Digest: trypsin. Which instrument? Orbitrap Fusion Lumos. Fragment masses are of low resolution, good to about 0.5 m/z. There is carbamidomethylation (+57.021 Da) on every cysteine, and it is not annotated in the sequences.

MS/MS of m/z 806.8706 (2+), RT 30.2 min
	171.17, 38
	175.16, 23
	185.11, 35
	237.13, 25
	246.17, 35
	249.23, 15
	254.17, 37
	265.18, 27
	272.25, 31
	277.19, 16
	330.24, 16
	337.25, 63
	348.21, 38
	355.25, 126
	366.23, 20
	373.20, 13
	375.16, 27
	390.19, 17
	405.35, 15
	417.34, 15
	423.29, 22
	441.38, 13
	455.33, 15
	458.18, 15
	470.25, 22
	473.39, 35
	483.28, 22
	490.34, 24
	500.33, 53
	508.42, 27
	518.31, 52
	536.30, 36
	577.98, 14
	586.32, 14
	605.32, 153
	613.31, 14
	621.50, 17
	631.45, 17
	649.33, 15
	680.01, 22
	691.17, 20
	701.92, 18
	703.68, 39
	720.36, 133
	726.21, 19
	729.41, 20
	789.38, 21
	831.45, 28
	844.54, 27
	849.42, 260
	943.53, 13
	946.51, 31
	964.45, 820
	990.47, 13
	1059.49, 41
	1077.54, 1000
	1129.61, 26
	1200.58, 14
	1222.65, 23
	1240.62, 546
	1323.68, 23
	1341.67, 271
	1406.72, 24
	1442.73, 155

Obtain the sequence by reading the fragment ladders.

The precursor at m/z 806.8706 with charge 2+ has a neutral mass of 1611.727 Da.

y ladder, read from the C-terminal end, beginning with water plus a proton (19.018):
y1 175.16: +156.14 = R
y2 246.17: +71.01 = A
y3 375.16: +128.99 = E
y5 605.32: +230.16 = possibly D + D, or E + T, or M + V (order not shown)
y6 720.36: +115.04 = D
y7 849.42: +129.06 = E
y8 964.45: +115.03 = D
y9 1077.54: +113.09 = L/I
y10 1240.62: +163.08 = Y
y11 1341.67: +101.05 = T
y12 1442.73: +101.06 = T
From the last y ion to the intact peptide (MH+): 170.00 = possibly A + V, or G + L/I (order not shown)

From the N-terminus, the b series, with one proton (1.007) as its origin:
b2 171.17: +170.16 = possibly A + V, or G + L/I (order not shown)
b3 272.25: +101.08 = T
b5 536.30: +264.05 = possibly T + Y (order not shown)

Result: <170.16>TTYLDED<230.16>EAR, incomplete where a mass is shown. L is written for L/I.

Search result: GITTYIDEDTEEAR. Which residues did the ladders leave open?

GI weighs 170.106, for the gap of 170.16.
TE weighs 230.090, for the gap of 230.16.
Total: 1611.726 Da calculated, 1611.727 Da from the precursor.

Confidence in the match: 0.99
Labelled peaks:
- 1077.54: y9
- 964.45: y8
- 1240.62: y10
- 1341.67: y11
- 849.42: y7
- 1442.73: y12
- 605.32: y5
- 720.36: y6
- 355.25: b4-H2O
- 518.31: b5-H2O
- 1059.49: y9-H2O
- 171.17: b2
- 254.17: b3-H2O
- 536.30: b5
- 246.17: y2
- 946.51: y8-H2O
- 272.25: b3
- 831.45: y7-H2O
- 375.16: y3
- 508.42: a5
- 1222.65: y10-H2O
- 175.16: y1
- 1323.68: y11-H2O
- 631.45: b6-H2O
- 990.47: b9-H2O